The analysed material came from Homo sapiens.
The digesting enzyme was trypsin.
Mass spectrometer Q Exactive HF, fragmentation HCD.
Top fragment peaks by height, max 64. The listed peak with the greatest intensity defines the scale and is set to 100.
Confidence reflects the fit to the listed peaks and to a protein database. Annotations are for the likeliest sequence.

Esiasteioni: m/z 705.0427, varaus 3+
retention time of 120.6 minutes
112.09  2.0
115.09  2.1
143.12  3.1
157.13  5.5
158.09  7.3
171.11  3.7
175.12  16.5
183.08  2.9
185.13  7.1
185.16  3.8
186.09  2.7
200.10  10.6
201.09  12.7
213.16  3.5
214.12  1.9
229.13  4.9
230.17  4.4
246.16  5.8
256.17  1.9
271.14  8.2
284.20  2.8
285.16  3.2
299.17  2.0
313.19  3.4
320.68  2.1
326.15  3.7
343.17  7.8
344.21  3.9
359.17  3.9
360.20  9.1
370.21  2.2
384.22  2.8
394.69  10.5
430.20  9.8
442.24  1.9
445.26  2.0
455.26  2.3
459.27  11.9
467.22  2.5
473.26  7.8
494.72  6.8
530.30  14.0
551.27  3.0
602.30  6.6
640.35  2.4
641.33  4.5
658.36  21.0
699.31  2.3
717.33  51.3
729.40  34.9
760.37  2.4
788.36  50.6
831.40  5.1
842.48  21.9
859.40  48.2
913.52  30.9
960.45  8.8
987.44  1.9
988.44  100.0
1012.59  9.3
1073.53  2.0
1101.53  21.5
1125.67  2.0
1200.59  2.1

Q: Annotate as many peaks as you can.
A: immonium R-NH3 112.09 | int(VA-CO) 143.12 | int(AL-CO) 157.13 | y1-NH3 158.09 | int(VA) 171.11 | y1 175.12 | int(AE-H2O) 183.08 | int(AL) 185.13 | int(LV-CO) 185.16 | int(NA) 186.09 | int(AQ) 200.10 | int(AE) 201.09 | int(LV) 213.16 | int(VN) 214.12 | y2-NH3 229.13 | cleaved tag 230.17 | y2 246.16 | int(ALA) 256.17 | int(AQA) 271.14 | int(LVA) 284.20 | int(AVN) 285.16 | int(QAV) 299.17 | int(LAQ) 313.19 | y3-NH3 343.17 | b1 344.21 | y3 360.20 | int(AQAV) 370.21 | int(ALAQ) 384.22 | y4-NH3 442.24 | a2 445.26 | y4 459.27 | b2 473.26 | y5 530.30 | b3 602.30 | y6-NH3 641.33 | y6 658.36 | b4-H2O 699.31 | b4 717.33 | y7 729.40 | a5 760.37 | b5 788.36 | a6 831.40 | y8 842.48 | b6 859.40 | y9 913.52 | a7 960.45 | b7 988.44 | y10 1012.59 | a8 1073.53 | b8 1101.53 | y11 1125.67 | b9 1200.59

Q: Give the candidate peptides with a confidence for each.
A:
* [TMT6plex]-NEEDAAELVALAQAVNAR (prob. 0.99)